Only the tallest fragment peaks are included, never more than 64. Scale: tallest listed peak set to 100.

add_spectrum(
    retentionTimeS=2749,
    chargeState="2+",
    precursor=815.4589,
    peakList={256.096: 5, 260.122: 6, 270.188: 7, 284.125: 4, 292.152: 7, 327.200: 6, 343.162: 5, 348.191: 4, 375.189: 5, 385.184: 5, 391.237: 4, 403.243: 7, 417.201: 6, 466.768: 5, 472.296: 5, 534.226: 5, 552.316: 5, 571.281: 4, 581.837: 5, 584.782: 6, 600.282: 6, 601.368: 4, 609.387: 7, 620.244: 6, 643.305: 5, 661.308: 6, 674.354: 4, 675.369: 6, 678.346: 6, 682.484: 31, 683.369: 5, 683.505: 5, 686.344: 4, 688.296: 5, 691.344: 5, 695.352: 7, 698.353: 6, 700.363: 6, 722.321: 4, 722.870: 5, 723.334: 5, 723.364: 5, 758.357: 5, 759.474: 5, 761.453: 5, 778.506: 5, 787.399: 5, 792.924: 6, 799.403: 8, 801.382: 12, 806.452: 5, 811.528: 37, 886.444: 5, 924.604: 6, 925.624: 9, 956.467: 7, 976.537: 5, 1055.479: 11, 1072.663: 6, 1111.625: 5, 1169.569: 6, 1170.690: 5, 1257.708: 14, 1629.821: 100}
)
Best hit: SATLSDMLEPLVLLK
Confidence: 90%
Calculated monoisotopic mass: 1628.9059 Da | Explained intensity: 23% | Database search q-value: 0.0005 | From protein: Phosphoenolpyruvate carboxylase (ppc, Q9A871) | Protein positions: 500-514 | Order not fixed by the main ion series: S1-T3, D6-M7, P10-K15
Peak identities: b3 at 260.122, y6 at 682.484, b7-H2O at 688.296, b8-H2O at 801.382, parent-H2O++ at 806.452, y7 at 811.528, y8 at 924.604, y10 at 1170.690, y11 at 1257.708

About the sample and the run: Sample organism: Caulobacter vibrioides NA1000. Conditions of this sample: strain: NA1000; material: whole cells. Proteolysis was carried out with trypsin. Acquisition instrument: timsTOF Pro.